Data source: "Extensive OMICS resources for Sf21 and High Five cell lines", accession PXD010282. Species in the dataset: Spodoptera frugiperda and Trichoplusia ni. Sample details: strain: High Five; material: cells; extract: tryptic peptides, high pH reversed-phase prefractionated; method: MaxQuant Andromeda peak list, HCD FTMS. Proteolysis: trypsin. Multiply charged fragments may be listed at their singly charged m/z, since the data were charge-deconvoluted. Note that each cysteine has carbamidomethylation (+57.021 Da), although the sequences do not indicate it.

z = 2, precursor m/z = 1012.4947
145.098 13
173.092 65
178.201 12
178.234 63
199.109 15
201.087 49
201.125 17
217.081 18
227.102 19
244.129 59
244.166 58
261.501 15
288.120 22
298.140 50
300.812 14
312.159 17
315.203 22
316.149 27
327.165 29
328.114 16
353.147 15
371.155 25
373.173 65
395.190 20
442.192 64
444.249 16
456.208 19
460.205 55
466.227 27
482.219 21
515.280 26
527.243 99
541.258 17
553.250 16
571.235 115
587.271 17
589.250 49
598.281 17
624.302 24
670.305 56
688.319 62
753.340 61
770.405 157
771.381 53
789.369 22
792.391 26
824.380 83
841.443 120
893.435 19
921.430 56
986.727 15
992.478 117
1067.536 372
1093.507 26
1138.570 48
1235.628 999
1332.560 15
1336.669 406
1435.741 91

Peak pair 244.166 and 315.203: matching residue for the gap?
Gap of 71.037 observed, consistent with residue mass 71.037 for alanine (A).

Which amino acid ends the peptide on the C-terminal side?
Residue: lysine (K).

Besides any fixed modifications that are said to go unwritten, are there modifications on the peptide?
None.

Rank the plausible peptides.
TAAESEVTPAPEAPSAAEAPK [99%]

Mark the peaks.
145.10 a2+
173.09 b2+
199.11 internal TP
201.09 internal AE
201.13 internal VT
217.08 internal ES
227.10 internal PE
244.13 b3+
244.17 y2+
288.12 internal AES
298.14 internal APE
315.20 y3+
316.15 internal SEV
327.17 internal APSA
373.17 b4+
442.19 b5-H2O+
444.25 y4+
456.21 internal PSAAE
460.21 b5+
466.23 internal PAPEA
515.28 y5+
527.24 internal PSAAEA
571.24 b6-H2O+
589.25 b6+
670.31 b7-H2O+
688.32 b7+
770.41 y8+
789.37 b8+
841.44 y9+
1067.54 y11+
1138.57 y12+
1235.63 y13+
1336.67 y14+
1435.74 y15+

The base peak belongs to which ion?
Peak at m/z 1235.628, assigned y13+: the last 13 residues (PAPEAPSAAEAPK), charge 1+.

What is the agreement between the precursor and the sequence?
Theory gives m/z 1012.4946; the error is then +0.1 ppm.

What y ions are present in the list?
y2, y3, y4, y5, y8, y9, y11, y12, y13, y14 and y15.